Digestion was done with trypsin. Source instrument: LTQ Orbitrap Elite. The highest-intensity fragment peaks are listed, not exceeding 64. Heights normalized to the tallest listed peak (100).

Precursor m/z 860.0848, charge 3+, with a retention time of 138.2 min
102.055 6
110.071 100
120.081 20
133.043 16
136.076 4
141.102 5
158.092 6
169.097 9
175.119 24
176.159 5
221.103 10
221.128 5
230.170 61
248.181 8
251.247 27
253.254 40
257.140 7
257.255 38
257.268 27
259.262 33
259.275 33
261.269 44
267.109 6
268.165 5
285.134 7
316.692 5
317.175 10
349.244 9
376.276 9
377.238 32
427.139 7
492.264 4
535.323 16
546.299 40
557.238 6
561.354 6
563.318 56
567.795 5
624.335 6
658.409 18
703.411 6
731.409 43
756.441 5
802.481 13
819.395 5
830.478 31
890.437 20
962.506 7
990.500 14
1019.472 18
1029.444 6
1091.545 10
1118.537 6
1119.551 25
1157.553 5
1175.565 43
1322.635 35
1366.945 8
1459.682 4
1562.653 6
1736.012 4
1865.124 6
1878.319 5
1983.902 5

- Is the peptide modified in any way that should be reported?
  Yes. What should be reported: a TMT 6/10/11-plex tag on the N-terminus and carbamidomethylation on C6.

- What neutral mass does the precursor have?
  The calculation (m/z − 1.00728) × 3 returns 2577.233 Da.

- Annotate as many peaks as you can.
  y1+ (175.119), y5+ (546.299), y8+ (819.395), y9+ (890.437), y10+ (1019.472), y11+ (1118.537), y12+ (1175.565), y13+ (1322.635), y14+ (1459.682), b1+ (377.238), b2+ (563.318), b4+ (731.409), b5+ (830.478), b6+ (990.500), b7+ (1119.551), y1-NH3+ (158.092), y12-H2O+ (1157.553), a1+ (349.244), a2+ (535.323), a4+ (703.411), a5+ (802.481), a6+ (962.506), internal PA-CO (141.102), internal PA (169.097), internal HF-CO (257.140), internal EH (267.109), internal PAV (268.165), internal HF (285.134), internal C[+57.0215]EH (427.139), internal PAVC[+57.0215]E (557.238), immonium E (102.055), immonium H (110.071), immonium F (120.081), immonium C(cam) (133.043), tag ion (230.170)

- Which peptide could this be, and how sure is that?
  [+229.1629]-FWPAVC[+57.0215]EHFGVEATGDQGSVR (confident, 99%)

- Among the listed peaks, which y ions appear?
  y1, y5, y8, y9, y10, y11, y12, y13 and y14.

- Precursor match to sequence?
  The theoretical m/z is 860.0831, which gives an error of +2.0 ppm.